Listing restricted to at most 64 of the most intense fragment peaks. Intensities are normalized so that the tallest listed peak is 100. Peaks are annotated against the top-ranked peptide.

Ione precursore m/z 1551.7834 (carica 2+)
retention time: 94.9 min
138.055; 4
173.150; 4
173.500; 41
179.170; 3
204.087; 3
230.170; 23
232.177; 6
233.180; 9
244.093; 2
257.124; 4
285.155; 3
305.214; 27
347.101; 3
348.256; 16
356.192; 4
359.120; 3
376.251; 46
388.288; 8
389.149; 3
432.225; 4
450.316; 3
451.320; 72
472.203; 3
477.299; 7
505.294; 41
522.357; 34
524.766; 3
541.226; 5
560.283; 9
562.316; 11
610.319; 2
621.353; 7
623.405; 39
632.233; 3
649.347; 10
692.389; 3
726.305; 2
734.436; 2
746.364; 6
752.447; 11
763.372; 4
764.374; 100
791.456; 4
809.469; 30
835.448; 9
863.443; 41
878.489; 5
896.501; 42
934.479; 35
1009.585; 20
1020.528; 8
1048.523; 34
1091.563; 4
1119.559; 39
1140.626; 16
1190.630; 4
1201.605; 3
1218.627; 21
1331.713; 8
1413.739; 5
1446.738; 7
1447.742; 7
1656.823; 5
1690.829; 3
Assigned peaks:
764.374 b5
451.320 y1
376.251 b1
896.501 y6
505.294 b2
863.443 b6
1119.559 b9
623.405 y3
934.479 b7
1048.523 b8
522.357 y2
809.469 y5
305.214 cleaved tag
1218.627 b10
1009.585 y7
348.256 a1
1140.626 y8
562.316 b3
752.447 y4
649.347 b4
835.448 a6
1331.713 b11
1020.528 a8
477.299 a2
1447.742 b12 isotope
621.353 a4
1446.738 b12
746.364 b5-H2O
1656.823 y13
878.489 y6-H2O
1413.739 y10
1091.563 a9
257.124 int ANA
356.192 int VANA
791.456 y5-H2O
1190.630 a10
359.120 int DGAD
389.149 int DC(cam)I
285.155 int VAN
1201.605 b10-NH3
347.101 int ADC(cam)
734.436 y4-H2O
244.093 int DGA
Ranked matches:
- (tmtpro)-AEGSDVANAVLDGADC(cam)IMLSGETAK(tmtpro): very high, 99%
Mods: a TMTpro tag on the N-terminus, carbamidomethylation on C16 and a TMTpro tag on K25; Molecular formula: C117[13C]14H218N30[15N]4O47S2; Monoisotopic mass: 3101.5506 Da; Backbone bonds with an ion: 21 of 24; Order not shown by the fragments: G13-D15, C16-I17

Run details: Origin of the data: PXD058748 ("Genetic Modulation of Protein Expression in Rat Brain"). The biological material was derived from Rattus norvegicus. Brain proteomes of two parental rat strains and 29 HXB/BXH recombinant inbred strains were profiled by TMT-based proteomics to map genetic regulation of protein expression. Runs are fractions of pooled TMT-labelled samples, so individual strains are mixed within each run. Experimental condition: material: whole brain. The protein sample was treated with trypsin for digestion. MS2 spectra: HCD, acquired on Orbitrap Fusion.